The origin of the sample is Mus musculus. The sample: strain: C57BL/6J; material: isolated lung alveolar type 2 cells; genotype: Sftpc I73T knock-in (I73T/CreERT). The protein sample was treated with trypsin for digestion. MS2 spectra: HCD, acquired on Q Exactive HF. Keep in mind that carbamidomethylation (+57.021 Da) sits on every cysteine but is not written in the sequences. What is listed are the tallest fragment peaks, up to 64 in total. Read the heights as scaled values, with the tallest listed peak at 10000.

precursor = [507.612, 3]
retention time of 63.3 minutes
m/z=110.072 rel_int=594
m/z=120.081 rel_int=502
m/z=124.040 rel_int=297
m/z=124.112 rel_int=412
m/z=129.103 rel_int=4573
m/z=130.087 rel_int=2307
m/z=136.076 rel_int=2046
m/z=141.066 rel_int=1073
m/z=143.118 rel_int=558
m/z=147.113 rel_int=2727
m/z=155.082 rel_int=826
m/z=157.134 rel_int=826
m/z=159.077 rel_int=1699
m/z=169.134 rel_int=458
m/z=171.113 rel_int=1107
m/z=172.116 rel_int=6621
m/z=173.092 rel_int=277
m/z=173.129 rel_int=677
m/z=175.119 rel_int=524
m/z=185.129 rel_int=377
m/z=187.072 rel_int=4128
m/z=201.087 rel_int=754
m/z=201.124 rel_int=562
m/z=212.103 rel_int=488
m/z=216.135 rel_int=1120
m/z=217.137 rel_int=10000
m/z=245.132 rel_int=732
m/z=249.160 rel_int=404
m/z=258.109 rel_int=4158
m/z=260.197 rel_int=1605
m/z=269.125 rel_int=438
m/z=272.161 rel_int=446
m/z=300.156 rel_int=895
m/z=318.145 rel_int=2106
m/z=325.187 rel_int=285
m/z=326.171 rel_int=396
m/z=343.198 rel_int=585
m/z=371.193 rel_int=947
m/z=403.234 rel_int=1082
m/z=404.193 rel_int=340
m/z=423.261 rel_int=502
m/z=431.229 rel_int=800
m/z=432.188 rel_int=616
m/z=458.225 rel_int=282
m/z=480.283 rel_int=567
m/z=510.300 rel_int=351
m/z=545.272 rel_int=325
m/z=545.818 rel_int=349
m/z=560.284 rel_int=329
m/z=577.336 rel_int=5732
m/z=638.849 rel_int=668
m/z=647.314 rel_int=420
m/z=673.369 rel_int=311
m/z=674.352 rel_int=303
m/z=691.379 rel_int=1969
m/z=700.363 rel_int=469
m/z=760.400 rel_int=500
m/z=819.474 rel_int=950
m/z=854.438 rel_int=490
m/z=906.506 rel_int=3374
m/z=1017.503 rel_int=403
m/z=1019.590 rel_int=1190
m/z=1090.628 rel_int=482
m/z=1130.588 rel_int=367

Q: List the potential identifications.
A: MLGEALSKNPGYIK - firm, 99%

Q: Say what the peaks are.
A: [(217.137, "a(2)"), (577.336, "y(5)"), (129.103, "y(1)-H2O"), (258.109, "int(GEA)"), (187.072, "int(GE)"), (906.506, "y(8)"), (147.113, "y(1)"), (130.087, "y(1)-NH3"), (318.145, "int(PGY)"), (136.076, "imm Y"), (691.379, "y(6)"), (159.077, "int(GE-CO)"), (260.197, "y(2)"), (1019.590, "y(9)"), (216.135, "int(SK)"), (171.113, "int(LG)"), (819.474, "y(7)"), (371.193, "int(LGEA)"), (300.156, "int(LGE)"), (157.134, "int(AL-CO)"), (155.082, "int(PG)"), (431.229, "int(PGYI)"), (201.087, "int(EA)"), (245.132, "b(2)"), (173.129, "int(LS-CO)"), (638.849, "y(12)++"), (432.188, "int(NPGY)"), (480.283, "y(4)"), (201.124, "int(LS)"), (143.118, "int(LG-CO)"), (423.261, "y(3)"), (212.103, "int(NP)"), (1090.628, "y(10)"), (272.161, "int(ALS)"), (269.125, "int(NPG)"), (185.129, "int(AL)"), (510.300, "y(9)++"), (545.818, "y(10)++"), (674.352, "y(6)-NH3"), (173.092, "int(EA-CO)")]

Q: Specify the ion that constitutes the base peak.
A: The signal at m/z 217.137 is annotated a(2): the first 2 residues (ML), charge 1+, minus CO.

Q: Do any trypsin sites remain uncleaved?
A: 1 (after K8).